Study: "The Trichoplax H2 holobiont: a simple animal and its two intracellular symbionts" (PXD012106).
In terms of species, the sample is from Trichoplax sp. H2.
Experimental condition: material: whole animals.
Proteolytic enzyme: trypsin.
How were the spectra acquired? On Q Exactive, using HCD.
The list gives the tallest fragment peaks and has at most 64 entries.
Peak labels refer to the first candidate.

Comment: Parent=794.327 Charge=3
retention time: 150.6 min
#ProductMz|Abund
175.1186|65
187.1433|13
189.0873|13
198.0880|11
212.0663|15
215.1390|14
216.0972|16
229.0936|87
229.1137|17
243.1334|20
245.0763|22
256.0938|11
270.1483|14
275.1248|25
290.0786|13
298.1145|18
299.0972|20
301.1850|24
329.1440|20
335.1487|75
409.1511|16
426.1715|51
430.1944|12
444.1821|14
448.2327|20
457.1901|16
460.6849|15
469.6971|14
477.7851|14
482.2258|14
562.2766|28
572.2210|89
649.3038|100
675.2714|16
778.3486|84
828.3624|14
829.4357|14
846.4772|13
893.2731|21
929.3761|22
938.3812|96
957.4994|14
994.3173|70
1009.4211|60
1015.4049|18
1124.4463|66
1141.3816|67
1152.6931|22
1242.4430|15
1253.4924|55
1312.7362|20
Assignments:
m/z 175.1186: y1 +R
m/z 335.1487: y2 +C[+57.0215]
m/z 448.2327: y3 +L
m/z 562.2766: y4 +N
m/z 649.3038: y5 +S
m/z 778.3486: y6 +E
m/z 938.3812: y7 +C[+57.0215]
m/z 469.6971: y7^2
m/z 1009.4211: y8 +A
m/z 1124.4463: y9 +D
m/z 1253.4924: y10 +E
m/z 229.0936: b2 +NN
m/z 444.1821: b4 +SQ
m/z 1015.4049: b9
m/z 460.6849: y7-H2O^2
m/z 675.2714: y11-NH3^2
m/z 212.0663: b2-NH3
m/z 298.1145: b3-H2O
m/z 299.0972: b3-NH3
m/z 426.1715: b4-H2O
m/z 198.0880: internal-SQ-H2O
m/z 215.1390: internal-IE-CO
m/z 216.0972: internal-SQ
m/z 243.1334: internal-IE
m/z 245.0763: internal-ED
m/z 290.0786: internal-C[+57.0215]E
m/z 457.1901: internal-PTEE
m/z 572.2210: internal-PTEED
Proposed peptide: NNSQPTEEDIEDAC[+57.0215]ESNLC[+57.0215]R
Match confidence: 0.99
Chemical formula: C91H145N29O42S2 | Bond coverage: 13 of 19 | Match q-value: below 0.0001 | Order not fixed by the main ion series: S3-Q4, P5-D9